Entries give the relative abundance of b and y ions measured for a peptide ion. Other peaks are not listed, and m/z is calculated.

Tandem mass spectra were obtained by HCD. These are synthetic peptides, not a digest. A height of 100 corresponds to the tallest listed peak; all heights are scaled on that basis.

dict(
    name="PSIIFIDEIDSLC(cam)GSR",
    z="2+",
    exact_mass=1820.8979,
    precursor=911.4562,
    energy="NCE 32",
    mass=[175.119, 185.092, 298.176, 411.260, 479.203, 558.329, 679.319, 794.346, 907.430, 1036.473, 1151.500, 1264.584, 1411.652, 1524.736, 1637.820],
    i=[6, 53, 77, 26, 6, 20, 40, 24, 23, 38, 88, 64, 100, 28, 5],
    ion=["y1", "b2", "b3", "b4", "y4", "b5", "y6", "y7", "y8", "y9", "y10", "y11", "y12", "y13", "y14"]
)